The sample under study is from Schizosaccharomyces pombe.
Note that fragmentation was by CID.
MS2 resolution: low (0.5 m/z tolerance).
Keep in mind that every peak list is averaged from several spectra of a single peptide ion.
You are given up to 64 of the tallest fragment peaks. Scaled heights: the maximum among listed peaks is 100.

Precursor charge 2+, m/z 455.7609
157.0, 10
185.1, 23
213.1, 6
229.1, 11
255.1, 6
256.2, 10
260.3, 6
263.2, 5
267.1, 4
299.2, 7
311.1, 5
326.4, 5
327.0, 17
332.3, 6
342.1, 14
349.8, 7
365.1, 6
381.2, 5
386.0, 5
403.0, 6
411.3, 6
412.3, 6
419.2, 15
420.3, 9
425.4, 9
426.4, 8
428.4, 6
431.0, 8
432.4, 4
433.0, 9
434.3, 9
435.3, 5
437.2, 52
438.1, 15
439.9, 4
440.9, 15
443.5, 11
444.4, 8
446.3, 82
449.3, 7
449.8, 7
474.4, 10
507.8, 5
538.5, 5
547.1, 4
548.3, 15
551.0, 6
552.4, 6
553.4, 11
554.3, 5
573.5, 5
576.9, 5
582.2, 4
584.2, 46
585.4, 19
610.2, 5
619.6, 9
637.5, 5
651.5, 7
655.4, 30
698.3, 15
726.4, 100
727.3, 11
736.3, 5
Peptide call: ALAAFYVR (prob. 0.99)
Backbone bonds with an ion: 5 of 7
Taxon: Schizosaccharomyces pombe
Order not shown by the fragments: A1-L2, Y6-V7
Peak assignments: y1-H2O or a2 at 157.0; b2 at 185.1; b3 at 256.2; a4 at 299.2; y3-H2O at 419.2; y3 at 437.2; y3 M+1 at 438.1; b5 at 474.4; y4 at 584.2; y5 at 655.4; y6 at 726.4; y6 M+1 at 727.3; b7 at 736.3